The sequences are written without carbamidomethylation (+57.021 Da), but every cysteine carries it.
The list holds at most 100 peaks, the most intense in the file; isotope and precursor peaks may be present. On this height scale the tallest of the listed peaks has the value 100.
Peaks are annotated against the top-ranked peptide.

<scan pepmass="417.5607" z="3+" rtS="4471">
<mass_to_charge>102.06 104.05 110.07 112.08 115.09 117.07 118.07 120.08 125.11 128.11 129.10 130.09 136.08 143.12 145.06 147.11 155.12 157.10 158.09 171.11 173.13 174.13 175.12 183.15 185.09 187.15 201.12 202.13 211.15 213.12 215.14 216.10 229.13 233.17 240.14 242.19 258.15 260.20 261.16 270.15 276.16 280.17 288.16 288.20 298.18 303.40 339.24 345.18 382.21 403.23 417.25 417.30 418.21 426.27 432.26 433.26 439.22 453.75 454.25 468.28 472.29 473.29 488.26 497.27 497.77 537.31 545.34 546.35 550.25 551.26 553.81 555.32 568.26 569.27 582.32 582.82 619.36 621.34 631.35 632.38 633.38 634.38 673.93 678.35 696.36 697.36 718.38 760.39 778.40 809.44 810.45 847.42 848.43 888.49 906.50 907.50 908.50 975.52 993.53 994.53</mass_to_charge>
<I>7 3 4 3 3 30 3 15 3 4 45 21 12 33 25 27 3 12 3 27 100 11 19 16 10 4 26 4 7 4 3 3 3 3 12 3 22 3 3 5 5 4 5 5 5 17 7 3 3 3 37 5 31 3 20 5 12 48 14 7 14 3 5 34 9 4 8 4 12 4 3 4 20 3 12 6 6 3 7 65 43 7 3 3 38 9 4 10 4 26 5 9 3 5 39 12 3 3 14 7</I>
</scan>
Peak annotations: 147.11 -> y_1 +K; 276.16 -> y_2 +E; 439.22 -> y_3 +Y; 568.26 -> y_4 +E; 696.36 -> y_5 +K; 809.44 -> y_6 +L; 906.50 -> y_7 +P; 453.75 -> y_7^2; 993.53 -> y_8 +S; 497.27 -> y_8^2; 553.81 -> y_9^2 +L; 582.32 -> y_10^2 +G; 145.06 -> b_2 +SG; 258.15 -> b_3 +L; 345.18 -> b_4 +S; 555.32 -> b_6 +PL; 975.52 -> b_9 +KEY; 488.26 -> b_9^2; 129.10 -> y_1-H2O; 130.09 -> y_1-NH3; 550.25 -> y_4-H2O; 678.35 -> y_5-H2O; 888.49 -> y_7-H2O; 240.14 -> b_3-H2O; 537.31 -> b_6-H2O; 117.07 -> a_2; 143.12 -> internal GL-CO; 157.10 -> internal SP-CO; 171.11 -> internal GL; 173.13 -> internal LS-CO; 183.15 -> internal PL-CO; 185.09 -> internal SP; 201.12 -> internal LS; 211.15 -> internal PL; 242.19 -> internal LK; 280.17 -> internal LSP-H2O; 298.18 -> internal LSP; 339.24 -> internal PLK; 426.27 -> internal SPLK; 468.28 -> internal PLKE; 631.35 -> internal PLKEY; 760.39 -> internal PLKEYE; 102.06 -> imm(E); 136.08 -> imm(Y); 118.07 -> a_2 iso1; 174.13 -> internal LS-CO iso1; 202.13 -> internal LS iso1; 454.25 -> y_7^2 iso1; 497.77 -> y_8^2 iso1; 551.26 -> y_4-H2O iso1; 569.27 -> y_4 iso1; 582.82 -> y_10^2 iso1; 697.36 -> y_5 iso1; 810.45 -> y_6 iso1; 907.50 -> y_7 iso1; 908.50 -> y_7 iso2; 994.53 -> y_8 iso1
Call: SGLSPLKEYEK
Confidence: 99%
Modified residues: none | Error: +3.9 ppm | Intensity explained: 68% | Backbone bonds with an ion: 10 of 10 | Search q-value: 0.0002 | Protein: LD23856p (FBgn 33734, Q7K4T8) | Neutral mass: 1249.660 Da | Residues the ladder does not order: none

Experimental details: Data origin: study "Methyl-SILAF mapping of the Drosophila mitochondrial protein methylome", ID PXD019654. The sample under study is from Drosophila melanogaster. The sample was digested using trypsin. Fragmentation by HCD.